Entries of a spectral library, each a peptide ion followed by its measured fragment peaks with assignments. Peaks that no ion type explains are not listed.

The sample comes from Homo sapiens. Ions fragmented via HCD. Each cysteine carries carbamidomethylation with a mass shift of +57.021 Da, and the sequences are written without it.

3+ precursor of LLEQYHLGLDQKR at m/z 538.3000
110.07 19 imm H
136.08 10 imm Y
158.09 3 y_1-NH3
175.12 30 y_1
199.18 70 a_2
215.14 5 internal-LE-CO
223.16 6 internal-HL-CO
227.18 16 b_2
240.10 10 internal-EQ-H2O
243.13 5 internal-LE
251.15 9 internal-HL
258.11 8 internal-EQ
273.14 7 internal-YH-CO
301.13 15 internal-YH
303.22 3 y_2
371.19 5 internal-LEQ
413.26 4 y_3-H2O
414.20 3 internal-GLDQ
429.19 3 internal-QYH
431.27 44 y_3
483.78 19 y_8²⁺
546.30 14 y_4
558.23 10 internal-EQYH
565.31 12 y_9²⁺
620.34 6 y_10-H2O²⁺
620.83 11 y_10-NH3²⁺
629.34 4 y_10²⁺
659.39 6 y_5
684.86 32 y_11-H2O²⁺
693.86 20 y_11²⁺
698.40 3 y_6-H2O
699.38 6 y_6-NH3
716.41 100 y_6
750.41 20 y_12²⁺
756.41 3 a_6
784.40 5 b_6
829.49 59 y_7
966.55 28 y_8
1129.62 12 y_9
How sure: 0.99

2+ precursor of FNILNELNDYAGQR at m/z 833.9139
120.08 46 imm F
136.08 5 imm Y
175.12 18 y_1
228.13 6 internal-NI
245.09 8 b_2-NH3
262.12 100 b_2
360.20 9 y_3
375.20 39 b_3
594.30 24 y_5
709.33 7 y_6
823.37 25 y_7
936.45 42 y_8
1065.49 30 y_9
1179.54 70 y_10
1275.60 7 y_11-NH3
1292.62 32 y_11
How sure: 0.99

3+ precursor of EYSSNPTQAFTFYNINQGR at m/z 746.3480
120.08 97 imm F
136.08 55 imm Y
171.11 9 internal-PT-CO
175.12 15 y_1
199.11 7 internal-PT
200.14 7 internal-NI-CO
221.13 16 internal-FT-CO
228.13 7 internal-NI
231.11 8 internal-FT-H2O
232.14 16 y_2
249.12 14 internal-FT
265.12 36 a_2
275.10 14 b_2-H2O
278.11 8 internal-YN
289.11 6 internal-SSN
293.11 9 b_2
309.16 10 internal-PTQ-H2O
327.17 18 internal-PTQ
360.20 14 y_3
362.13 23 b_3-H2O
398.21 16 internal-PTQA
457.22 7 y_4-NH3
474.24 69 y_4
545.27 6 internal-PTQAF
563.21 11 b_5-H2O
587.33 44 y_5
646.32 10 internal-PTQAFT
684.34 12 y_6-NH3
701.37 100 y_6
819.91 8 y_14-H2O²⁺
820.41 10 y_14-NH3²⁺
847.41 12 y_7-NH3
864.43 93 y_7
960.41 9 b_9-H2O
961.39 14 b_9-NH3
978.41 15 b_9
1011.51 58 y_8
1095.52 7 y_9-NH3
1112.55 57 y_9
1208.53 8 b_11-H2O
1241.61 7 y_10-H2O
1259.62 20 y_10
1330.66 18 y_11
How sure: 0.99

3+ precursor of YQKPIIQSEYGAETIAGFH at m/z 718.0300
110.07 31 imm H
120.08 9 imm F
129.07 5 internal-GA
136.08 100 imm Y
156.08 70 y_1
183.15 22 internal-PI-CO
189.09 3 internal-SE-CO
198.09 7 internal-QS-H2O
199.07 7 internal-SE-H2O
201.09 6 internal-AE
211.14 22 internal-PI
216.10 6 internal-QS
217.08 8 internal-SE
221.09 10 internal-YG
242.15 9 internal-IQ
275.10 17 b_2-NH3
285.14 5 y_2-H2O
292.13 32 b_2
303.15 18 y_2
324.23 9 internal-PII
339.24 7 internal-KPI
360.17 32 y_3
431.21 51 y_4
452.33 9 internal-KPII
544.29 19 y_5
630.36 7 b_5
645.34 22 y_6
743.45 11 b_6
756.37 8 y_7-H2O
774.38 13 y_7
845.42 10 y_8
884.43 3 y_9-H2O
902.44 25 y_9
941.51 3 b_8-NH3
1065.51 14 y_10
1087.58 5 b_9
How sure: 0.99